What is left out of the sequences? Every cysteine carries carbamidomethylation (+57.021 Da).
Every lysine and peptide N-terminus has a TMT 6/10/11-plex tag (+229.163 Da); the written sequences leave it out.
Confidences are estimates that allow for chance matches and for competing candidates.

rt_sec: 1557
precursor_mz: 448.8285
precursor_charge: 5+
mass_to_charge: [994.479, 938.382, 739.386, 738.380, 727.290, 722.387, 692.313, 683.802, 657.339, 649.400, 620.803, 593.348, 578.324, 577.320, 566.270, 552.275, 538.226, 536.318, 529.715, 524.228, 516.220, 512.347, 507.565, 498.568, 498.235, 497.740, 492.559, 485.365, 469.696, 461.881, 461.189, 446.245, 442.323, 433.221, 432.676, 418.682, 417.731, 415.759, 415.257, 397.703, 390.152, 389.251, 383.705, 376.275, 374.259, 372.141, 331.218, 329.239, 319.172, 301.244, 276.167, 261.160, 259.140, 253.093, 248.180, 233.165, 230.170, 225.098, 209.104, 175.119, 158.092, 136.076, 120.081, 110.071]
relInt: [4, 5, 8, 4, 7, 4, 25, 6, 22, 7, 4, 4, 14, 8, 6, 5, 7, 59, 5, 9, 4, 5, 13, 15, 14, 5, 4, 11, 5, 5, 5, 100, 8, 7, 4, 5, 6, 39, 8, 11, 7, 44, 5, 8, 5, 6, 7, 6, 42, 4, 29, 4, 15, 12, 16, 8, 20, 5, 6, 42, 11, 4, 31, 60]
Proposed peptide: TDPNHAEHHDHAIFLTR, very strong
Mods: only the fixed ones | Elemental formula: C95[13C]4H147N30[15N]O29 | Calculated mass: 2239.1086 Da | Taxon: Mus musculus
Interpreted peaks: 110.071: imm H | 120.081: imm F | 158.092: y1-NH3+ | 175.119: y1+ | 209.104: HA internal | 225.098: HD-CO internal | 230.170: intact tag | 233.165: IF-CO internal | 253.093: HD internal | 259.140: y2-NH3+ | 261.160: IF internal | 276.167: y2+ | 331.218: b1+ | 389.251: y3+ | 390.152: HHD internal | 397.703: b5++ | 433.221: b6++ | 446.245: b2+ | 461.189: HDHA internal | 461.881: b10+++ | 497.740: b7++ | 507.565: b11+++ | 536.318: y4+ | 566.270: b8++ | 649.400: y5+ | 657.339: b4+ | 683.802: b10-NH3++ | 692.313: b10++ | 994.479: b7+

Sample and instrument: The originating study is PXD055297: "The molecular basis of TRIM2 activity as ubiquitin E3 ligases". The study's record names Homo sapiens and Mus musculus. The sample: method: TMT isobaric labelling, high pH reversed-phase fractionation, nanoLC-MS/MS DDA; fraction: fraction 7. Protease for the digest: trypsin. Dissociation method: HCD.